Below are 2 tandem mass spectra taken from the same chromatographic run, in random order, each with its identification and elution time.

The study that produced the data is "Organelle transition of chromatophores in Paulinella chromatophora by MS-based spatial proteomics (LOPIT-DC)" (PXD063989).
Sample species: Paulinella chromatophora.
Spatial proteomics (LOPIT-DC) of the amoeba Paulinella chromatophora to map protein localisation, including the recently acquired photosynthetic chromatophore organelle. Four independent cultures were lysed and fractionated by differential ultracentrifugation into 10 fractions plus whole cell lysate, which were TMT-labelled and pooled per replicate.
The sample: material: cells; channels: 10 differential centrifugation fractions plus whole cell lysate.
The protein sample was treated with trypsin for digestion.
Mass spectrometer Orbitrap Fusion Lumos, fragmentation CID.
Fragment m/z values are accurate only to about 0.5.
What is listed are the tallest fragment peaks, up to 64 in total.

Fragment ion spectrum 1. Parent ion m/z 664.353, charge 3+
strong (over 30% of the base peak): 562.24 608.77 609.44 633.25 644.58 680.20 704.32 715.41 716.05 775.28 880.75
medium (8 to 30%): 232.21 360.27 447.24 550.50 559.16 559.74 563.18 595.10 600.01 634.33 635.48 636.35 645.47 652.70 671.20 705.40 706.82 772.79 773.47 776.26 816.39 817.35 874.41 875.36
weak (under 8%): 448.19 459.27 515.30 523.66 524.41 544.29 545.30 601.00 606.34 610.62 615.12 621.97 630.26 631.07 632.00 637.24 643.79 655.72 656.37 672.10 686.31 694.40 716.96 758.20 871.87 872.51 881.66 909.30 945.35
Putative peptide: M[Oxidation]K[TMT6plex]TPLTEAVAAADSQGR
Chance of being right: 99%
Competing matches: none found
Peak assignments:
* 644.58 = b10++
* 680.20 = b11++
* 704.32 = y7
* 633.25 = y6
* 562.24 = y5
* 608.77 = b9++
* 775.28 = y8
* 880.75 = b15++
* 715.41 = b12++
* 559.74 = b8++
* 705.40 = y7 13C
* 447.24 = y4
* 634.33 = y6 13C
* 600.01 = b9-H2O++
* 816.39 = b5 or b14++
* 563.18 = y5 13C
* 874.41 = y9
* 232.21 = y2
* 360.27 = y3
* 772.79 = b13++
* 875.36 = y9 13C
* 550.50 = b8-H2O++
* 459.27 = b6++
* 606.34 = b3
* 448.19 = y4 13C
* 544.29 = y5-H2O
* 945.35 = y10
Retention time: 49.3 min

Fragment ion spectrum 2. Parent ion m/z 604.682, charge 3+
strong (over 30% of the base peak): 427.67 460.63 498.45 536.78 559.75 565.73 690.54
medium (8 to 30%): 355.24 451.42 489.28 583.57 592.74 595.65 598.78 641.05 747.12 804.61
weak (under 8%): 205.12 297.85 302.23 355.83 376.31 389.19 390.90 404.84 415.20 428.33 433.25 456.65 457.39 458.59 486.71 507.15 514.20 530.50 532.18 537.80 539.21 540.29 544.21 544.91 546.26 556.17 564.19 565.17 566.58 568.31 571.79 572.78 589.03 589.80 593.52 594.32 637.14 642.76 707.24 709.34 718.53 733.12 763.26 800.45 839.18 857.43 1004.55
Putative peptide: [TMT6plex]-GAVHDVK[TMT6plex]DVLDSV
Chance of being right: 99%
Competing matches: none found
Peak assignments:
* 536.78 = b11+++
* 498.45 = b10+++
* 565.73 = b12+++
* 460.63 = b9+++
* 427.67 = b8+++
* 690.54 = b9++
* 583.57 = b7++
* 641.05 = b8++
* 804.61 = b11++
* 747.12 = b10++
* 355.24 = b5++
* 598.78 = precursor-H2O+++
* 457.39 = b3
* 594.32 = b4
* 404.84 = b6++
* 415.20 = y4-H2O
* 709.34 = b5
* 1004.55 = y7
* 532.18 = y5
* 433.25 = y4
* 302.23 = y3-H2O
* 205.12 = y2
* 458.59 = b3 13C
Retention time: 87.6 min